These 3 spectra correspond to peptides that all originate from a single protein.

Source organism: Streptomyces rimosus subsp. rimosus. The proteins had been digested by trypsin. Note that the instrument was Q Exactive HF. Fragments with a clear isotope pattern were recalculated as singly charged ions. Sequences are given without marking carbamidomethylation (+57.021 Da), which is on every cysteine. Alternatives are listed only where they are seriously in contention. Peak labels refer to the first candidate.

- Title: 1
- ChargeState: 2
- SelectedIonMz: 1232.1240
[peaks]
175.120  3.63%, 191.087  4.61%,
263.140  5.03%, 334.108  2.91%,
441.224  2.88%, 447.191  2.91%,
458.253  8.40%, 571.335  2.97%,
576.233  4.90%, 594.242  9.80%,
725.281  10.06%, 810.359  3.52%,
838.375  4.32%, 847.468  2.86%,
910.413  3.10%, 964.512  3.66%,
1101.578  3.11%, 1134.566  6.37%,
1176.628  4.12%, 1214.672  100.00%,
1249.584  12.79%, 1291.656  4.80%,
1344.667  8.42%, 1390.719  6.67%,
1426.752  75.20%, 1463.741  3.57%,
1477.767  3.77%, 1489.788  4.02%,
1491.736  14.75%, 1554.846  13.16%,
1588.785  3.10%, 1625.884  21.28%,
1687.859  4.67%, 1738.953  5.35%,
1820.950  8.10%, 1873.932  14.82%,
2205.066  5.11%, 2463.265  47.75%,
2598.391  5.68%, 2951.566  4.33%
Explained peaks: 175.120 y1 +R; 458.253 y3 +PW; 571.335 y4 +L; 1214.672 y10; 1426.752 y12 +PD; 1554.846 y13 +K; 1625.884 y14 +A; 263.140 b2 +VY; 594.242 b5 +ESD; 725.281 b6 +M; 838.375 b7 +I; 1249.584 b11; 441.224 y3-NH3; 576.233 b5-H2O; 334.108 internal SDM; 447.191 internal SDMI
Ranking:
- VYESDMIAKPDPGTFQILPWR (99%)

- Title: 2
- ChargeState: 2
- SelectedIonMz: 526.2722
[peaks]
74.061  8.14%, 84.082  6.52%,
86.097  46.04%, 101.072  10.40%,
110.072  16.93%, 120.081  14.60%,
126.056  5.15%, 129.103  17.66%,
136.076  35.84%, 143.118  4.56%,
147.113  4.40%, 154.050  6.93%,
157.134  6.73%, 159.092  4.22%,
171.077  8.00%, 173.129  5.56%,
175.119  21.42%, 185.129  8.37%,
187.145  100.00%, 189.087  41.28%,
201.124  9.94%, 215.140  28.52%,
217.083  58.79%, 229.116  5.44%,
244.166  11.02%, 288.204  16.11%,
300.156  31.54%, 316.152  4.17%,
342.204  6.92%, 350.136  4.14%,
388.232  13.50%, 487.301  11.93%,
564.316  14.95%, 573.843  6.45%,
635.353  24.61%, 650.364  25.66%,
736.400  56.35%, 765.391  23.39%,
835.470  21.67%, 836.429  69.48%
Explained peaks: 175.119 y1 +R; 288.204 y2 +L; 564.316 y4 +FE; 635.353 y5 +A; 736.400 y6 +T; 835.470 y7 +V; 217.083 b2 +SE; 316.152 b3 +V; 189.087 a2; 74.061 immonium T; 86.097 immonium L/I; 120.081 immonium F
Ranking:
- SEVTAFELR (99%)

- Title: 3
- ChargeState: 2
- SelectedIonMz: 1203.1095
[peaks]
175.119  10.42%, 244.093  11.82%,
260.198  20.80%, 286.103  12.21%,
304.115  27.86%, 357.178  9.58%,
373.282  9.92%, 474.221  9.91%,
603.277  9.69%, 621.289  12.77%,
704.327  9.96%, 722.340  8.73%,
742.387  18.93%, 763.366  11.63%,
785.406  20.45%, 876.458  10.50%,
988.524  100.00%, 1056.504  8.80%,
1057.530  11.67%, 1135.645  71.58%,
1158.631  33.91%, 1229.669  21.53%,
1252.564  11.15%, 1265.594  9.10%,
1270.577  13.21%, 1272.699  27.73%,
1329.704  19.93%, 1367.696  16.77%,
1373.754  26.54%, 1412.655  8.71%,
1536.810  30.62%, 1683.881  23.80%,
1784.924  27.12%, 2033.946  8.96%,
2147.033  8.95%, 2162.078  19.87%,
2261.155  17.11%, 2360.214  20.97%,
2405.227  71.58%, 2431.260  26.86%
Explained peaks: 260.198 y2 +LK; 373.282 y3 +L; 1135.645 y9; 1272.699 y10 +H; 1373.754 y11 +T; 1536.810 y12 +Y; 1683.881 y13 +F; 1784.924 y14 +T; 304.115 b3 +TSD; 474.221 b5 +LG; 621.289 b6 +F; 722.340 b7 +T; 1270.577 b11; 286.103 b3-H2O; 603.277 b6-H2O; 704.327 b7-H2O; 1252.564 b11-H2O; 2405.227 precursor; 763.366 internal PEIEFF
Ranking:
- TSDLGFTFYTHPEIEFFLLK (99%)

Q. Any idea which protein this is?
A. Glutamine synthetase 2 (glnA2, A0ABY3Z964).

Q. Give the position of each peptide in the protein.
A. VYESDMIAKPDPGTFQILPWR (62-82), TSDLGFTFYTHPEIEFFLLK (118-137), SEVTAFELR (439-447).

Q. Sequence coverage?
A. The peptides cover 50 of the 453 residues, i.e. 11%.